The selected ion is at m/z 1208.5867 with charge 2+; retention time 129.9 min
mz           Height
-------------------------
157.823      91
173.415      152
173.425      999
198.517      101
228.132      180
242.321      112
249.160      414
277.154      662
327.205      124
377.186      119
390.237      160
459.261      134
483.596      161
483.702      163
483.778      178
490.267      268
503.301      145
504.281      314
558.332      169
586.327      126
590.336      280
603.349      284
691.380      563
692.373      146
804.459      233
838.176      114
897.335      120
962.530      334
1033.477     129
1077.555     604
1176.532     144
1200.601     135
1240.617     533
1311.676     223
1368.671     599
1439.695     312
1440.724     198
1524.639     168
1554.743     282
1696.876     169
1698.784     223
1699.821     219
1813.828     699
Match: YLINVDGSDAGAYDGTITSGWIK
Certainty: confident
Backbone bonds with an ion: 16 of 22; Protein: Choline-binding protein (GPL26_29640, A0AA41FL10); Location: 157-179; Organism: Enterocloster citroniae
Assignments: 228.132 = IN internal, 249.160 = a2+, 277.154 = b2+, 327.205 = INV internal, 390.237 = b3+, 503.301 = y4+, 504.281 = b4+, 586.327 = b5-NH3+, 590.336 = y5+, 603.349 = b5+, 691.380 = y6+, 804.459 = y7+, 962.530 = y9+, 1077.555 = y10+, 1176.532 = b12+, 1240.617 = y11+, 1311.676 = y12+, 1368.671 = y13+, 1439.695 = y14+, 1554.743 = y15+, 1698.784 = y17+, 1813.828 = y18+

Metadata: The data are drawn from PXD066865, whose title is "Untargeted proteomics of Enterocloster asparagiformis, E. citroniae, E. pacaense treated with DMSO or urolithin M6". The digestion used trypsin. These spectra were measured on Orbitrap Fusion.